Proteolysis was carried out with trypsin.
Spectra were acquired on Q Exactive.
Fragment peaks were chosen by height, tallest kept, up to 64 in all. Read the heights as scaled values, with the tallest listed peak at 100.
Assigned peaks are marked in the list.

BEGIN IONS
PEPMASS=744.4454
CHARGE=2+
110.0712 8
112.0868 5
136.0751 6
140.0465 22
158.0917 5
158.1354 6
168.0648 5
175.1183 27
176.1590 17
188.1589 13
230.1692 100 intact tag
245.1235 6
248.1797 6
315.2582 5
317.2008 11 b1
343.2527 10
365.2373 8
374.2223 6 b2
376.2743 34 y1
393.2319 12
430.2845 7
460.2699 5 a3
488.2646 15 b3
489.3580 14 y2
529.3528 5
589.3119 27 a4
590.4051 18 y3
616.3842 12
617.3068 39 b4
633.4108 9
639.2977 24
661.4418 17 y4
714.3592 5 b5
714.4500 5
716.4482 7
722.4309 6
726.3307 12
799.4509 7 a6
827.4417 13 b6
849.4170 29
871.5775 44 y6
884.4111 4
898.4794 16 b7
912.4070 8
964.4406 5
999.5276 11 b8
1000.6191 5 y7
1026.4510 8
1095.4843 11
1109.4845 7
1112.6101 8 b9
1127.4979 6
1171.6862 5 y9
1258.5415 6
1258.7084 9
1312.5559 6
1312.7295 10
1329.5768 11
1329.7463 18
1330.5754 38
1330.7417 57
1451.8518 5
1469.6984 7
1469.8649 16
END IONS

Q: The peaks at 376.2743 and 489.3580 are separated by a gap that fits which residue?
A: The spacing comes out at 113.0837. That corresponds to leucine or isoleucine (L/I), residue mass 113.0841.

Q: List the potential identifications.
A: [TMT6plex]-SGNEPLATLK[TMT6plex] (99%)